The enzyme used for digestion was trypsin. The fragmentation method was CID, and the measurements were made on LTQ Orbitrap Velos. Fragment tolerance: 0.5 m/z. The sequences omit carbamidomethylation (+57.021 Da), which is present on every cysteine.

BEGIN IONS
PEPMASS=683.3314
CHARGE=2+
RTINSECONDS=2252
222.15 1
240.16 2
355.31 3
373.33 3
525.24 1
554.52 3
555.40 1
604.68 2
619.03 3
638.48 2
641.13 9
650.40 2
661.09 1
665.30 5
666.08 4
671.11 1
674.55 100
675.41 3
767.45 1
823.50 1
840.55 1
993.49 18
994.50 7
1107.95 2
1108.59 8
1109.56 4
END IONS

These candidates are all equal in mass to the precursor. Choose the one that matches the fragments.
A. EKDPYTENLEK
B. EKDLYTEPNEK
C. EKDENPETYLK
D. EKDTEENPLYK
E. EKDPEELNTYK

EKDPEELNTYK (E). Matched b and y ion counts: 5 for A, 5 for B, 5 for C, 5 for D and 8 for E.

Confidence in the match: firm
Marked peaks: {"y4": 525.24, "y5": 638.48, "y8": 993.49, "y9": 1108.59, "y10^2+": 619.03, "b3": 373.33, "b2-18": 240.16, "b3-18": 355.31, "b7-18": 823.50, "precursor-18^2+": 674.55, "y8 iso1": 994.50, "y9 iso1": 1109.56}